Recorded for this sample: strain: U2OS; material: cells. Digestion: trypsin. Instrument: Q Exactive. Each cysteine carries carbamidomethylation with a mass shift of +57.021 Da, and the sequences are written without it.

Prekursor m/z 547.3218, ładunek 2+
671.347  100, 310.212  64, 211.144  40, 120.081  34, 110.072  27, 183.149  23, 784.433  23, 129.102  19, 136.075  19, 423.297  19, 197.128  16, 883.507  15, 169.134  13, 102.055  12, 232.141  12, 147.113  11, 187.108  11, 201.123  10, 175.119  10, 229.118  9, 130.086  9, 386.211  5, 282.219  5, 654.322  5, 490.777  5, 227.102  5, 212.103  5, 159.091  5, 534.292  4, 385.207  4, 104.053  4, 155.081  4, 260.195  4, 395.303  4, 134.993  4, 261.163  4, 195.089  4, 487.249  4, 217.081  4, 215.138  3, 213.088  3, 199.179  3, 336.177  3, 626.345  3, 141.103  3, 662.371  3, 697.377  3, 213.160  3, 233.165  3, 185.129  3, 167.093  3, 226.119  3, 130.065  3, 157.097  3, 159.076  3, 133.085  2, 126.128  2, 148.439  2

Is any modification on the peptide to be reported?
No modifications to list.

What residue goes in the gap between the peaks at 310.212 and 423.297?
Gap 113.085: leucine or isoleucine (L/I), residue mass 113.084.

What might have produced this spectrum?
LPVLGYIYR
Reliability: highly likely
Alternative assignments: none

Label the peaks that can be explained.
175.119 y1
671.347 y5
336.177 y5^2
784.433 y6
883.507 y7
490.777 y8^2
211.144 b2
310.212 b3
423.297 b4
654.322 y5-NH3
183.149 a2
282.219 a3
395.303 a4
169.134 internal PV-CO
197.128 internal PV
213.160 internal VL
136.075 Imm-Y

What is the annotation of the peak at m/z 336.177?
At m/z 336.177 the ion is y5^2, which denotes the last 5 residues (GYIYR), charge 2+.

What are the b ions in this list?
b2, b3 and b4.